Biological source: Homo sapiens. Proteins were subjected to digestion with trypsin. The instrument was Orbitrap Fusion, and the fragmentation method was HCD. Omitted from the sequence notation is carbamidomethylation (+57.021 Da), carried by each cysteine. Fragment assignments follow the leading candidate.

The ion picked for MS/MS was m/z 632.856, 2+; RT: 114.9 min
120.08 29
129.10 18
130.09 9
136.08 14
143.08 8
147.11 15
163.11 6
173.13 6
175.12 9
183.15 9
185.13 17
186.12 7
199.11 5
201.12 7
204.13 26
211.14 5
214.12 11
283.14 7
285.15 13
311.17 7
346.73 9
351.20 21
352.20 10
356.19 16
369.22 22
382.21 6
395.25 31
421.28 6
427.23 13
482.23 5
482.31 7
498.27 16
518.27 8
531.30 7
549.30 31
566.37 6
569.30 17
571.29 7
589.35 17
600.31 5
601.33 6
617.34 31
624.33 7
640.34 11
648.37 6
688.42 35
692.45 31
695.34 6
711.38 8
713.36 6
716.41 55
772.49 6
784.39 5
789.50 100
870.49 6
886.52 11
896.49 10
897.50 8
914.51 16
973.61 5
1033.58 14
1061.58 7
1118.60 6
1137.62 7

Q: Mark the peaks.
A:
F immonium	120.08
y1-H2O	129.10
y1-NH3	130.09
y1	147.11
y2-H2O	186.12
y2	204.13
y3	351.20
b4	518.27
b9^2+	531.30
y5	549.30
a5	589.35
b5-NH3	600.31
b5	617.34
y6	648.37
a6	688.42
b6	716.41
a8	886.52
b8	914.51
a9	1033.58
b9	1061.58
b10	1118.60

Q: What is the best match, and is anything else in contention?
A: RFVN[+0.9840]VVPTFGK
Certainty: good, 90%

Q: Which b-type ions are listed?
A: b4, b5, b6, b8, b9 and b10.

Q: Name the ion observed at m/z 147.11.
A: m/z 147.11, ion y1, the last residue (K), charge 1+.

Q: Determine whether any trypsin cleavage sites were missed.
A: After R1; 1 in total.

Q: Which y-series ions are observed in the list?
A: y1, y2, y3, y5 and y6.